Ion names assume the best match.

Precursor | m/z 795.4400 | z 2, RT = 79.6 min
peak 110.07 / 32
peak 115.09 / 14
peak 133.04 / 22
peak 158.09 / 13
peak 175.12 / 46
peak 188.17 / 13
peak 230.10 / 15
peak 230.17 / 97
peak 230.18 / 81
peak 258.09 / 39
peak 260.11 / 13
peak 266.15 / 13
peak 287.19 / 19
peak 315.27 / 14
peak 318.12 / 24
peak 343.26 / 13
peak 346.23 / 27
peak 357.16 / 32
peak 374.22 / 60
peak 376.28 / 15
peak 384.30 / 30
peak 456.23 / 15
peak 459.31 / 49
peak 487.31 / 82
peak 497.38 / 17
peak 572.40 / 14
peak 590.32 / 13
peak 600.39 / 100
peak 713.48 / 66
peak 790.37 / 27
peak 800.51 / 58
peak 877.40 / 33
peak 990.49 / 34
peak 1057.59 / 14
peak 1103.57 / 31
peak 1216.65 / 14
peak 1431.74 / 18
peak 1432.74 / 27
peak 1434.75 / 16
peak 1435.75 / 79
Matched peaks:
  175.12 y(1) +R
  790.37 y(6)
  877.40 y(7) +S
  990.49 y(8) +I
  1103.57 y(9) +I
  1216.65 y(10) +I
  287.19 b(1) +[TMT6plex]-G
  374.22 b(2) +S
  487.31 b(3) +I
  600.39 b(4) +I
  713.48 b(5) +I
  800.51 b(6) +S
  1057.59 b(8) +PC[Carbamidomethyl]
  158.09 y(1)-NH3
  318.12 y(2)-NH3
  346.23 a(2)
  459.31 a(3)
  572.40 a(4)
  230.10 int(PC[Carbamidomethyl]-CO)
  258.09 int(PC[Carbamidomethyl])
  260.11 int(C[Carbamidomethyl]V)
  357.16 int(PC[Carbamidomethyl]V)
  456.23 int(PC[Carbamidomethyl]VV)
  133.04 immonium C(cam)
  230.17 whole tag
ID: [TMT6plex]-GSIIISPC[Carbamidomethyl]VVC[Carbamidomethyl]R, almost certain
Chemical formula: C65[13C]4H121N18[15N]O19S2 | Monoisotopic mass: 1588.8632 Da | Mass error: +1.4 ppm | Explained intensity: 71% | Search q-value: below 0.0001 | Precursor neutral mass: 1588.865 Da

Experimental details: The sample is from Homo sapiens. Peptides were produced with trypsin as the protease. MS2 spectra: HCD, acquired on Q Exactive HF.